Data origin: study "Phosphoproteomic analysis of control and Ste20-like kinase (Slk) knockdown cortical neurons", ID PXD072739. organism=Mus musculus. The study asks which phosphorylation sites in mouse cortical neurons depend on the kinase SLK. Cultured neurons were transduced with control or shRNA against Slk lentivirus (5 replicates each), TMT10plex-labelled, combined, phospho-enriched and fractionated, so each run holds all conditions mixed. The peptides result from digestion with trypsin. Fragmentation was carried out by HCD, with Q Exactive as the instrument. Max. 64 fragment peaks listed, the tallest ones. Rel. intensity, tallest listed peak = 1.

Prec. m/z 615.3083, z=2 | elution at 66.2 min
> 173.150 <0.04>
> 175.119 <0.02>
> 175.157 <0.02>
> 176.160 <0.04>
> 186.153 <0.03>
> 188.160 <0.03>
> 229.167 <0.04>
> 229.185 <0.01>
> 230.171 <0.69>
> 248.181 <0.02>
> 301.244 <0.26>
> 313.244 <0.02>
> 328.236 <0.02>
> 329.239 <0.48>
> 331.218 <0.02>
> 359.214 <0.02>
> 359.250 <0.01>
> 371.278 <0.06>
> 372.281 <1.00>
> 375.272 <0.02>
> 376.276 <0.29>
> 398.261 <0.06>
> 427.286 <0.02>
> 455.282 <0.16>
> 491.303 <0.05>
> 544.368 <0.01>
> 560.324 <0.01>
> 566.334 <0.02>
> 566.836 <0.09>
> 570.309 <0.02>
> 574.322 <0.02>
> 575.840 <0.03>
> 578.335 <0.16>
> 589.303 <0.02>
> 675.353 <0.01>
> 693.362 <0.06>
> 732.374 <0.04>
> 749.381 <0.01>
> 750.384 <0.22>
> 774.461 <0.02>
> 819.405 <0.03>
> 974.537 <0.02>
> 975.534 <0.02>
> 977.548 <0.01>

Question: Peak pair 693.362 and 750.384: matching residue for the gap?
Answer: Measured gap 57.022 versus residue mass 57.021: a match to glycine (G).

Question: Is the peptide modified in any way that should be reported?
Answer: Yes, the peptide is modified: a TMT 6/10/11-plex tag on the N-terminus, trioxidation on C2 and a TMT 6/10/11-plex tag on K7.

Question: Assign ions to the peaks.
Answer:
- intact tag, 230.171
- a1, 301.244
- b1, 329.239
- y1-NH3, 359.250
- y1, 376.276
- y2, 491.303
- y3-H2O, 560.324
- y3, 578.335
- y4-H2O, 675.353
- y4, 693.362
- y5-H2O, 732.374
- y5, 750.384

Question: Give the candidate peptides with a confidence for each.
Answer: [+229.1629]-VC[+47.9847]GDSDK[+229.1629], 0.90

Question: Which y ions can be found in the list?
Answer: y1, y2, y3, y4 and y5.

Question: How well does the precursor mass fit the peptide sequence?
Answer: By calculation the m/z is 615.3078, which means an error of +0.8 ppm.

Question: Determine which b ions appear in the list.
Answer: b1.

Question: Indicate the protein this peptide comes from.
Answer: T-complex protein 1 subunit zeta (Cct6a, P80317), residues 281 to 287.